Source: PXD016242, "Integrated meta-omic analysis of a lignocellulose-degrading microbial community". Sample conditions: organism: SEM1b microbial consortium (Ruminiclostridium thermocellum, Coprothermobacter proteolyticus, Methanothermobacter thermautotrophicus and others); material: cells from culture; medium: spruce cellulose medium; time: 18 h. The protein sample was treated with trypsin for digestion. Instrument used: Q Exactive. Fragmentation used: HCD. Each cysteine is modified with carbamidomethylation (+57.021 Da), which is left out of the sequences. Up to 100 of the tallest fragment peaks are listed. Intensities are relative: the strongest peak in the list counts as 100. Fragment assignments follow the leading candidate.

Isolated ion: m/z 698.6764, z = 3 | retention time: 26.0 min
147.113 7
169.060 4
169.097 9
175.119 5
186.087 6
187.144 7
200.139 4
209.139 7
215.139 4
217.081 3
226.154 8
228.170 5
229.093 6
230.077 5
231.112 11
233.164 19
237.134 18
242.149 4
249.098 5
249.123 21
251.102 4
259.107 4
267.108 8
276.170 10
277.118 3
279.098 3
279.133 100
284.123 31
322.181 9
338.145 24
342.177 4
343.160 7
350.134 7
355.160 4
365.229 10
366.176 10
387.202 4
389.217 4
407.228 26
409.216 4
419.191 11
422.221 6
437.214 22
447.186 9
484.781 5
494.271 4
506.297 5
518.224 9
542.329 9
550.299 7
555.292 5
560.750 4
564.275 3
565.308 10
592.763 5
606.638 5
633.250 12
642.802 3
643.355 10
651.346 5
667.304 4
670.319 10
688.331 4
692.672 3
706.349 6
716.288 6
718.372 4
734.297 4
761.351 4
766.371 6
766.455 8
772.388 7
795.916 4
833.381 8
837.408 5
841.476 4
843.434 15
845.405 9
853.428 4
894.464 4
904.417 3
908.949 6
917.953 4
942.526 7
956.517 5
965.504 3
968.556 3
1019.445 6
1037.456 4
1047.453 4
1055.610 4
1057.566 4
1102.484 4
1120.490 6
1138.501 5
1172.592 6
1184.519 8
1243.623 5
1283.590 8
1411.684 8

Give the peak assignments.
279.133: y2 +PY, 407.228: y3 +K, 506.297: y4 +V, 643.355: y5 +H, 322.181: y5²⁺, 843.434: y7 +AE, 422.221: y7²⁺, 956.517: y8 +I, 1057.566: y9 +T, 1172.592: y10 +D, 1243.623: y11 +A, 845.405: y15²⁺, 606.638: y16³⁺ +K, 277.118: b2 +EF, 688.331: b6, 1037.456: b9 +YAD, 1138.501: b10 +T, 389.217: y3-H2O, 259.107: b2-H2O, 387.202: b3-H2O, 555.292: b5-H2O, 670.319: b6-H2O, 833.381: b7-H2O, 904.417: b8-H2O, 1019.445: b9-H2O, 1120.490: b10-H2O, 560.750: b10-H2O²⁺, 249.123: a2, 692.672: precursor-H2O³⁺, 284.123: internal PAD, 338.145: internal AEH, 350.134: internal ADY, 365.229: internal HVK, 366.176: internal EHV, 437.214: internal AEHV, 447.186: internal PADY, 494.271: internal EHVK, 518.224: internal PADYA, 633.250: internal PADYAD

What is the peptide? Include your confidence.
EFKPADYADTIAEHVKPY
Estimated confidence: almost certain, 99%